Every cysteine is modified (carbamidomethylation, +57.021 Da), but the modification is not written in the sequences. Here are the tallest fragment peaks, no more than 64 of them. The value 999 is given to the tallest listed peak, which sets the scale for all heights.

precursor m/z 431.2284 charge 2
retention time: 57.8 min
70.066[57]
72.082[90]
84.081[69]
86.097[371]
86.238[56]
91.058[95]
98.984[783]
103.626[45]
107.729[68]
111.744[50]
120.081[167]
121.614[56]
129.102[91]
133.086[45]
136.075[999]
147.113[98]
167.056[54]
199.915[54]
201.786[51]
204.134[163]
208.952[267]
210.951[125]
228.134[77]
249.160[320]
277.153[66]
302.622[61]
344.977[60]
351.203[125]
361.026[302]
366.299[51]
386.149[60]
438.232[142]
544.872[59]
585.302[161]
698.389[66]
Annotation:
147.113 → y1
204.134 → y2
351.203 → y3
438.232 → y4
585.302 → y5
698.389 → y6
277.153 → b2
129.102 → y1-18
249.160 → a2
84.081 → immonium K-17
86.097 → immonium L/I
120.081 → immonium F
136.075 → immonium Y
Top candidate: YLFSFGK
Probability correct: 0.99
Elemental formula: C44H60N8O10
Monoisotopic mass: 860.4432 Da
Error: -1.2 ppm
Cleavages seen: 6 of 6
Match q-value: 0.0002
Neutral mass: 860.442 Da
Order not fixed by the main ion series: none

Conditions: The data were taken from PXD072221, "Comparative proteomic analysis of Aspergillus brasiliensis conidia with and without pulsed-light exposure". The sample originates from Aspergillus brasiliensis CBS 101740. Digestion enzyme: trypsin. Note that the instrument was Q Exactive HF.